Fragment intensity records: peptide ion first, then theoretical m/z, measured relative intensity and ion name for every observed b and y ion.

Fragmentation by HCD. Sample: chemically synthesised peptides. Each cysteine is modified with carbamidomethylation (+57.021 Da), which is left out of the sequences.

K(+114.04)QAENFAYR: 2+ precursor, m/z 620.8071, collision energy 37
picco 175.119 int. 17.0 [y1]
picco 338.182 int. 7.0 [y2]
picco 371.204 int. 4.0 [b2]
picco 409.219 int. 10.0 [y3]
picco 442.241 int. 3.0 [b3]
picco 556.288 int. 8.0 [y4]
picco 670.331 int. 23.0 [y5]
picco 799.373 int. 24.0 [y6]
picco 870.410 int. 100.0 [y7]
picco 998.469 int. 36.0 [y8]

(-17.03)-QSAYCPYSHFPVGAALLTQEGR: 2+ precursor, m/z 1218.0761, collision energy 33
picco 175.119 int. 3.0 [y1]
picco 232.140 int. 7.0 [y2]
picco 361.183 int. 3.0 [y3]
picco 433.172 int. 15.0 [b4]
picco 489.242 int. 3.0 [y4]
picco 590.289 int. 7.0 [y5]
picco 593.202 int. 14.0 [b5]
picco 679.875 int. 2.0 [y13²⁺]
picco 690.255 int. 2.0 [b6]
picco 703.373 int. 5.0 [y6]
picco 748.404 int. 2.0 [y14²⁺]
picco 791.920 int. 2.0 [y15²⁺]
picco 816.457 int. 4.0 [y7]
picco 853.319 int. 3.0 [b7]
picco 887.495 int. 6.0 [y8]
picco 921.979 int. 14.0 [y17²⁺]
picco 940.351 int. 2.0 [b8]
picco 958.532 int. 5.0 [y9]
picco 1001.994 int. 5.0 [y18²⁺]
picco 1015.553 int. 15.0 [y10]
picco 1077.409 int. 16.0 [b9]
picco 1114.621 int. 3.0 [y11]
picco 1211.674 int. 100.0 [y12]
picco 1224.478 int. 15.0 [b10]
picco 1358.743 int. 34.0 [y13]
picco 1420.599 int. 4.0 [b12]
picco 1495.802 int. 12.0 [y14]
picco 1582.834 int. 10.0 [y15]
picco 1745.897 int. 2.0 [y16]
picco 1842.950 int. 7.0 [y17]

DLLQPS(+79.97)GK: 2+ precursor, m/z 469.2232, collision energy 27
picco 147.113 int. 15.0 [y1]
picco 204.134 int. 4.0 [y2]
picco 229.118 int. 100.0 [b2]
picco 298.626 int. 2.0 [y5²⁺]
picco 342.202 int. 27.0 [b3]
picco 355.168 int. 10.0 [y6²⁺]
picco 371.133 int. 4.0 [y3]
picco 468.185 int. 55.0 [y4]
picco 470.261 int. 5.0 [b4]
picco 596.244 int. 8.0 [y5]
picco 709.328 int. 59.0 [y6]

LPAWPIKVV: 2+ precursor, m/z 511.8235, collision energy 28
picco 118.086 int. 2.0 [y1]
picco 211.144 int. 23.0 [b2]
picco 217.155 int. 19.0 [y2]
picco 278.197 int. 2.0 [y5²⁺]
picco 282.181 int. 22.0 [b3]
picco 345.250 int. 16.0 [y3]
picco 371.237 int. 6.0 [y6²⁺]
picco 403.750 int. 1.0 [b7²⁺]
picco 453.284 int. 9.0 [b8²⁺]
picco 455.281 int. 100.0 [y8²⁺]
picco 458.334 int. 3.0 [y4]
picco 468.261 int. 21.0 [b4]
picco 555.386 int. 86.0 [y5]
picco 565.313 int. 4.0 [b5]
picco 678.397 int. 9.0 [b6]
picco 741.466 int. 32.0 [y6]
picco 806.492 int. 14.0 [b7]
picco 812.503 int. 28.0 [y7]
picco 905.561 int. 2.0 [b8]
picco 909.556 int. 13.0 [y8]

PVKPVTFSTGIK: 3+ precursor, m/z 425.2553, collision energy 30
picco 147.113 int. 35.0 [y1]
picco 197.128 int. 29.0 [b2]
picco 260.197 int. 8.0 [y2]
picco 261.176 int. 4.0 [b5²⁺]
picco 311.700 int. 6.0 [b6²⁺]
picco 317.218 int. 24.0 [y3]
picco 325.223 int. 23.0 [b3]
picco 326.687 int. 6.0 [y6²⁺]
picco 377.211 int. 3.0 [y7²⁺]
picco 385.234 int. 4.0 [b7²⁺]
picco 418.266 int. 33.0 [y4]
picco 422.276 int. 3.0 [b4]
picco 475.271 int. 14.0 [y9²⁺]
picco 479.274 int. 2.0 [b9²⁺]
picco 505.298 int. 100.0 [y5]
picco 521.345 int. 8.0 [b5]
picco 539.319 int. 13.0 [y10²⁺]
picco 588.853 int. 2.0 [y11²⁺]
picco 622.392 int. 8.0 [b6]
picco 652.366 int. 74.0 [y6]
picco 753.414 int. 53.0 [y7]
picco 769.461 int. 2.0 [b7]
picco 852.483 int. 5.0 [y8]
picco 949.535 int. 27.0 [y9]
picco 1014.562 int. 6.0 [b10]

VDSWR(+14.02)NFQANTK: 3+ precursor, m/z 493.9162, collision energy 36
picco 147.113 int. 64.0 [y1]
picco 215.103 int. 58.0 [b2]
picco 248.160 int. 95.0 [y2]
picco 302.135 int. 4.0 [b3]
picco 362.203 int. 41.0 [y3]
picco 433.241 int. 46.0 [y4]
picco 496.767 int. 6.0 [y8²⁺]
picco 561.299 int. 15.0 [y5]
picco 589.807 int. 14.0 [y9²⁺]
picco 633.323 int. 93.0 [y10²⁺]
picco 658.331 int. 4.0 [b5]
picco 690.836 int. 100.0 [y11²⁺]
picco 708.367 int. 4.0 [y6]
picco 772.374 int. 11.0 [b6]
picco 822.410 int. 13.0 [y7]

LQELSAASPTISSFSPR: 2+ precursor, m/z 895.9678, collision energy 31
picco 175.119 int. 4.0 [y1]
picco 242.150 int. 46.0 [b2]
picco 272.172 int. 9.0 [y2]
picco 359.204 int. 6.0 [y3]
picco 371.193 int. 50.0 [b3]
picco 484.277 int. 5.0 [b4]
picco 496.264 int. 3.0 [y9²⁺]
picco 506.272 int. 2.0 [y4]
picco 571.309 int. 2.0 [b5]
picco 593.304 int. 6.0 [y5]
picco 642.346 int. 2.0 [b6]
picco 680.336 int. 19.0 [y6]
picco 713.383 int. 3.0 [b7]
picco 793.420 int. 5.0 [y7]
picco 800.415 int. 2.0 [b8]
picco 894.468 int. 5.0 [y8]
picco 991.521 int. 100.0 [y9]
picco 1078.553 int. 86.0 [y10]
picco 1149.590 int. 71.0 [y11]
picco 1220.627 int. 47.0 [y12]
picco 1307.659 int. 84.0 [y13]
picco 1420.743 int. 26.0 [y14]
picco 1549.786 int. 34.0 [y15]

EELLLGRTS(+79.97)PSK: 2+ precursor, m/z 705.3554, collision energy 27
picco 147.113 int. 34.0 [y1]
picco 234.145 int. 10.0 [y2]
picco 259.092 int. 74.0 [b2]
picco 331.198 int. 95.0 [y3]
picco 372.177 int. 96.0 [b3]
picco 463.229 int. 7.0 [y8²⁺]
picco 485.261 int. 46.0 [b4]
picco 498.196 int. 7.0 [y4]
picco 519.771 int. 25.0 [y9²⁺]
picco 576.313 int. 65.0 [y10²⁺]
picco 598.345 int. 14.0 [b5]
picco 599.244 int. 11.0 [y5]
picco 640.834 int. 16.0 [y11²⁺]
picco 755.345 int. 12.0 [y6]
picco 811.467 int. 23.0 [b7]
picco 812.366 int. 100.0 [y7]
picco 912.515 int. 15.0 [b8]
picco 925.450 int. 90.0 [y8]
picco 1038.534 int. 41.0 [y9]
picco 1079.513 int. 10.0 [b9]
picco 1151.618 int. 18.0 [y10]

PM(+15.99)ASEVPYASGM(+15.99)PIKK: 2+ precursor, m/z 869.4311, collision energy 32
picco 147.113 int. 2.0 [y1]
picco 245.095 int. 60.0 [b2]
picco 275.208 int. 11.0 [y2]
picco 316.133 int. 37.0 [b3]
picco 403.165 int. 16.0 [b4]
picco 485.345 int. 24.0 [y4]
picco 532.207 int. 43.0 [b5]
picco 554.297 int. 3.0 [y10²⁺]
picco 631.276 int. 35.0 [b6]
picco 632.380 int. 2.0 [y5]
picco 689.401 int. 4.0 [y6]
picco 728.328 int. 2.0 [b7]
picco 747.387 int. 2.0 [y14²⁺]
picco 776.433 int. 8.0 [y7]
picco 820.905 int. 2.0 [y15²⁺]
picco 847.471 int. 7.0 [y8]
picco 891.392 int. 2.0 [b8]
picco 1010.534 int. 3.0 [y9]
picco 1107.587 int. 100.0 [y10]
picco 1206.655 int. 12.0 [y11]
picco 1253.518 int. 2.0 [b12]
picco 1335.698 int. 5.0 [y12]
picco 1422.730 int. 7.0 [y13]
picco 1493.767 int. 11.0 [y14]

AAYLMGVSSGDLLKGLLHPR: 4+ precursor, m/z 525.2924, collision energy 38
picco 137.082 int. 13.0 [y3³⁺]
picco 143.081 int. 14.0 [b2]
picco 175.119 int. 9.0 [y1]
picco 272.172 int. 52.0 [y2]
picco 306.145 int. 44.0 [b3]
picco 409.231 int. 24.0 [y3]
picco 410.761 int. 14.0 [y7²⁺]
picco 419.229 int. 8.0 [b4]
picco 464.937 int. 1.0 [y13³⁺]
picco 467.303 int. 9.0 [y8²⁺]
picco 522.315 int. 19.0 [y4]
picco 523.845 int. 11.0 [y9²⁺]
picco 581.359 int. 4.0 [y10²⁺]
picco 607.291 int. 1.0 [b6]
picco 609.870 int. 15.0 [y11²⁺]
picco 635.399 int. 11.0 [y5]
picco 653.385 int. 22.0 [y12²⁺]
picco 692.420 int. 100.0 [y6]
picco 696.902 int. 67.0 [y13²⁺]
picco 746.436 int. 8.0 [y14²⁺]
picco 774.946 int. 33.0 [y15²⁺]
picco 820.515 int. 65.0 [y7]
picco 840.467 int. 9.0 [y16²⁺]
picco 933.599 int. 29.0 [y8]
picco 1046.683 int. 9.0 [y9]
picco 1161.710 int. 3.0 [y10]
picco 1218.732 int. 6.0 [y11]
picco 1305.764 int. 4.0 [y12]
picco 1392.796 int. 5.0 [y13]

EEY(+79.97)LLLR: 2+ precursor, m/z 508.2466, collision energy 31
picco 175.119 int. 56.0 [y1]
picco 259.092 int. 5.0 [b2]
picco 288.203 int. 89.0 [y2]
picco 401.287 int. 100.0 [y3]
picco 443.725 int. 2.0 [y6²⁺]
picco 502.122 int. 2.0 [b3]
picco 514.371 int. 48.0 [y4]
picco 615.206 int. 1.0 [b4]
picco 757.401 int. 62.0 [y5]
picco 886.443 int. 7.0 [y6]

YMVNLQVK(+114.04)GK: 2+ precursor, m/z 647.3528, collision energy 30
picco 147.113 int. 4.0 [y1]
picco 204.134 int. 23.0 [y2]
picco 295.111 int. 100.0 [b2]
picco 393.745 int. 2.0 [y6²⁺]
picco 394.180 int. 13.0 [b3]
picco 446.272 int. 48.0 [y3]
picco 450.767 int. 5.0 [y7²⁺]
picco 500.301 int. 12.0 [y8²⁺]
picco 508.222 int. 8.0 [b4]
picco 545.341 int. 41.0 [y4]
picco 565.821 int. 6.0 [y9²⁺]
picco 621.307 int. 7.0 [b5]
picco 673.399 int. 44.0 [y5]
picco 749.365 int. 3.0 [b6]
picco 786.483 int. 45.0 [y6]
picco 848.433 int. 3.0 [b7]
picco 900.526 int. 92.0 [y7]
picco 999.595 int. 82.0 [y8]
picco 1090.571 int. 3.0 [b8]
picco 1130.635 int. 9.0 [y9]

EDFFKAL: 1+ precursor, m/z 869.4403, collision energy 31
picco 245.077 int. 77.0 [b2]
picco 331.234 int. 59.0 [y3]
picco 392.145 int. 100.0 [b3]
picco 478.302 int. 14.0 [y4]
picco 539.214 int. 17.0 [b4]
picco 625.371 int. 7.0 [y5]
picco 667.309 int. 7.0 [b5]
picco 738.346 int. 52.0 [b6]

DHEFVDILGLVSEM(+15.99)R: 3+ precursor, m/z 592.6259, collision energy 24
picco 175.119 int. 2.0 [y1]
picco 253.093 int. 2.0 [b2]
picco 319.152 int. 14.0 [y5²⁺]
picco 322.154 int. 7.0 [y2]
picco 372.153 int. 3.0 [b6²⁺]
picco 375.694 int. 7.0 [y6²⁺]
picco 382.136 int. 1.0 [b3]
picco 404.205 int. 7.0 [y7²⁺]
picco 428.695 int. 10.0 [b7²⁺]
picco 451.197 int. 16.0 [y3]
picco 460.747 int. 10.0 [y8²⁺]
picco 485.237 int. 13.0 [b8²⁺]
picco 513.748 int. 33.0 [b9²⁺]
picco 529.204 int. 3.0 [b4]
picco 538.229 int. 100.0 [y4]
picco 570.290 int. 13.0 [b10²⁺]
picco 619.824 int. 6.0 [b11²⁺]
picco 628.273 int. 7.0 [b5]
picco 637.297 int. 77.0 [y5]
picco 663.340 int. 3.0 [b12²⁺]
picco 743.299 int. 44.0 [b6]
picco 750.381 int. 15.0 [y6]
picco 807.403 int. 81.0 [y7]
picco 856.384 int. 81.0 [b7]
picco 920.487 int. 7.0 [y8]
picco 969.468 int. 16.0 [b8]
picco 1026.489 int. 78.0 [b9]
picco 1139.573 int. 21.0 [b10]